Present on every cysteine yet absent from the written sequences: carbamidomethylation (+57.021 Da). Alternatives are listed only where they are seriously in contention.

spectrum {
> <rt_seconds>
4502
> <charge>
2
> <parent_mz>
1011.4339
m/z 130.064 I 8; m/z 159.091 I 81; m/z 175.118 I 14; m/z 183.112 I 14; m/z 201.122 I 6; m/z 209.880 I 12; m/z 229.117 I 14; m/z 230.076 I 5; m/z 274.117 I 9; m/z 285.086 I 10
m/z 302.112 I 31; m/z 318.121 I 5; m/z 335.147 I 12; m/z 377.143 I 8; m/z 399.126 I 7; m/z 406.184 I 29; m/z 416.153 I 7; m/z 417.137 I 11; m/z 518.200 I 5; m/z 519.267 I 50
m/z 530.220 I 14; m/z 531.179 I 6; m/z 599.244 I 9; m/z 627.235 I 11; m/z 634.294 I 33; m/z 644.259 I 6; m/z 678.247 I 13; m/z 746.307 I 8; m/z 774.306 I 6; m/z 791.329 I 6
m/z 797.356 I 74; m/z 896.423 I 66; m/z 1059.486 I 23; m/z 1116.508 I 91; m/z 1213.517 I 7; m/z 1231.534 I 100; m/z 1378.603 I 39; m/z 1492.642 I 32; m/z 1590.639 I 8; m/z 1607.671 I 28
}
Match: IDWDNFDGYVYDLACR [0.99]
Mods: only the fixed ones | Error: -4.6 ppm | Backbone bonds with an ion: 14 of 15 | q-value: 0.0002 | Order taken from the database: I1-D2
Peak labels: 159.091 imm W; 175.118 y1; 201.122 a2; 229.117 b2; 230.076 internal DN; 274.117 internal DW-28; 302.112 internal DW; 318.121 y2-17; 335.147 y2; 377.143 internal DNF; 406.184 y3; 416.153 internal WDN; 417.137 internal DWD; 519.267 y4; 530.220 b4; 531.179 internal DWDN; 627.235 b5-17; 634.294 y5; 644.259 b5; 774.306 b6-17; 791.329 b6; 797.356 y6; 896.423 y7; 1059.486 y8; 1116.508 y9; 1213.517 y10-18; 1231.534 y10; 1378.603 y11; 1492.642 y12; 1590.639 y13-17; 1607.671 y13

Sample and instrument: Source organism: Actinia fragacea. Conditions of this sample: extract: SDT buffer protein extract, trypsin digest. Digestion protease: trypsin. Spectrometer: Q Exactive HF.